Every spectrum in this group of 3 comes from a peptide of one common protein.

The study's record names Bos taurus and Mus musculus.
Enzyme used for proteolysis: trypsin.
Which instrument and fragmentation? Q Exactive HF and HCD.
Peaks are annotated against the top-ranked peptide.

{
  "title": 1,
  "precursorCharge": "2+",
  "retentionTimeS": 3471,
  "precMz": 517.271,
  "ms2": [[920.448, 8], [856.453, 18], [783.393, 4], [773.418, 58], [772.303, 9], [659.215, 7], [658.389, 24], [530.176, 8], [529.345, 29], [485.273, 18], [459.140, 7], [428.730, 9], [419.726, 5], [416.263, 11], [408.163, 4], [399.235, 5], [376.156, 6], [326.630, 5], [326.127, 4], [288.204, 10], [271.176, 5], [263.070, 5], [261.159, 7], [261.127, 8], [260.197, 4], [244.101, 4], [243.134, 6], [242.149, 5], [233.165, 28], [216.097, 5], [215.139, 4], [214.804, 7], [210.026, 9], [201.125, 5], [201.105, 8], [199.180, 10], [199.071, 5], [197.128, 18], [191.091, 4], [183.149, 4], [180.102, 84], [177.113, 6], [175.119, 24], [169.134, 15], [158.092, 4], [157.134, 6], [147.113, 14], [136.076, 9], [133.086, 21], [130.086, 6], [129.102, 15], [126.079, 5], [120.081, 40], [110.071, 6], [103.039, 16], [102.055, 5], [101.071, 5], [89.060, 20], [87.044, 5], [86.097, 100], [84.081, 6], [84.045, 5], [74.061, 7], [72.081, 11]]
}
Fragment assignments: y1 +R 175.12; y2 +L 288.20; y3 +Q 416.26; y4 +L 529.35; y5 +E 658.39; y6 +D 773.42; y7 +M[+15.9949] 920.45; b2 +LM[+15.9949] 261.13; b3 +D 376.16; y1-NH3 158.09; y2-NH3 271.18; y3-NH3 399.24; y7-CH4SO 856.45; b2-CH4SO 197.13; parent-CH4SO++ 485.27; immonium E-H2O 84.05; immonium L/I 86.10; immonium Q 101.07; immonium E 102.06
What it could be: {"LM[+15.9949]DELQLR": "99%"}

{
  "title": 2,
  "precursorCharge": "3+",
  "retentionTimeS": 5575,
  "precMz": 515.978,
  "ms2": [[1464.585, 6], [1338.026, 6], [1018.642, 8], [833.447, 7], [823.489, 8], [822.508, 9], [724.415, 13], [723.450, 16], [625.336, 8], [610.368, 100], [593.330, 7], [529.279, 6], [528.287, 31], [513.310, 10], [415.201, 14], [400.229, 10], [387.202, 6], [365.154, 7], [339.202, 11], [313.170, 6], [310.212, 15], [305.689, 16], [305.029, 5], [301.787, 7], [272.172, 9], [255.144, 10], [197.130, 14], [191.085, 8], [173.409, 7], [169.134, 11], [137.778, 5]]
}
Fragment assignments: y2 +PR 272.17; y3 +Q 400.23; y4 +L 513.31; y5 +P 610.37; y5++ 305.69; y6 +L 723.45; y7 +V 822.51; y9 +PV 1018.64; b4 415.20; b5 +L 528.29; b6 +P 625.34; b7 +V 724.42; b8 +V 823.49; y2-NH3 255.14; y5-NH3 593.33; a2 191.09; internal PV-CO 169.13; internal PV 197.13; internal PVL 310.21; internal PLQ 339.20
What it could be: {"M[+15.9949]APVLPVVLPLQPR": "99%"}

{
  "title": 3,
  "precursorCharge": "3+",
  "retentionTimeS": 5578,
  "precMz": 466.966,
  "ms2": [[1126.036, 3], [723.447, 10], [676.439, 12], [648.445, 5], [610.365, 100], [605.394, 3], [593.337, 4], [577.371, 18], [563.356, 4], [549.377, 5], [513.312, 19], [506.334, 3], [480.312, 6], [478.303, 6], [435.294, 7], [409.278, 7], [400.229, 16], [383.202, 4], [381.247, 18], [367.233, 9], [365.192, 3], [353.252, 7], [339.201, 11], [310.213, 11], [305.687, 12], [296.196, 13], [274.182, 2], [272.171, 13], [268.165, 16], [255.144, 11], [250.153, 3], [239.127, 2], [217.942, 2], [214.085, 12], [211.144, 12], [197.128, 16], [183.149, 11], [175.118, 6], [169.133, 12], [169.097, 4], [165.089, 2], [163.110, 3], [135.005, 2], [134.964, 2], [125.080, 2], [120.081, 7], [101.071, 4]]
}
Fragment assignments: y1 +R 175.12; y2 +P 272.17; y3 +Q 400.23; y4 +L 513.31; y5 +P 610.37; y5++ 305.69; y6 +L 723.45; b2 +AP 169.10; b3 +V 268.17; b4 +L 381.25; b5 +P 478.30; b6 +V 577.37; b7 +V 676.44; y2-NH3 255.14; y3-NH3 383.20; y5-NH3 593.34; b3-H2O 250.15; a4 353.25; a6 549.38; a7 648.45; internal PV-CO 169.13; internal LP-CO 183.15; internal PV 197.13; internal LP 211.14; internal PVV 296.20; internal PVL 310.21; internal PLQ 339.20; internal VLPV 409.28; internal PVLPV 506.33; immonium Q 101.07
What it could be: {"APVLPVVLPLQPR": "99%"}

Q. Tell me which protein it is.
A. Rod outer segment membrane protein 1 (Rom1, P32958, Mus musculus).

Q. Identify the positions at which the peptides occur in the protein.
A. MAPVLPVVLPLQPR (1-14), APVLPVVLPLQPR (2-14), LMDELQLR (158-165).

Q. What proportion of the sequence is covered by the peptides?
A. That is 22 of 351 residues, so 6%.